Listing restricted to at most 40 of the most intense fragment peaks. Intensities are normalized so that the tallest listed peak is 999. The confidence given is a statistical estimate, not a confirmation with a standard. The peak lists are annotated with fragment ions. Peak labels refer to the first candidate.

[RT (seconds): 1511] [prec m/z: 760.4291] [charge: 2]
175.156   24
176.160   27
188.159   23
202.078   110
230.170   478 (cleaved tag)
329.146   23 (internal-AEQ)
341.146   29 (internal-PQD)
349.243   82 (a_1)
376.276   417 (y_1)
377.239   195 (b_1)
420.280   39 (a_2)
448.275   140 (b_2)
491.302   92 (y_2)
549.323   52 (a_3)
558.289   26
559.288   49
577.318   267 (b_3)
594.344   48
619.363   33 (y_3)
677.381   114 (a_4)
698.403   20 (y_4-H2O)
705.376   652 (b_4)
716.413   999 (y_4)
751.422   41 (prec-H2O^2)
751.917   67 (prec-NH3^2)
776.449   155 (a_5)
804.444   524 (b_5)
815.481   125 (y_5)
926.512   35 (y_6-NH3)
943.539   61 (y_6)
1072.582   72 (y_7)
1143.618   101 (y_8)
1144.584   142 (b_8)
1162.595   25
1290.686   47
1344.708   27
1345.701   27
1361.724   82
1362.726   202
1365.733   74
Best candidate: (tmt)-FAEQVPQDK(tmt)
Probability correct: 99%
Modified residues: a TMT 6/10/11-plex tag on the N-terminus and a TMT 6/10/11-plex tag on K9
Chemical formula: C63[13C]8H112N14[15N]2O20
Calculated monoisotopic mass: 1518.8448 Da
Precursor mass error: -0.8 ppm
Matched intensity: 86%
Cleavages seen: 8 of 8
Neutral mass: 1518.844 Da
Stretches of unproven order: none

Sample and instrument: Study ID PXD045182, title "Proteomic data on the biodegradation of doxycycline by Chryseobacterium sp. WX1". Sampled organism(s): Chryseobacterium sp. P567. The sample: strain: WX1; material: cells; time: 24 h; medium: doxycycline degradation medium. Proteins were digested with trypsin. Note that the data were acquired on Orbitrap Exploris 480 with HCD fragmentation.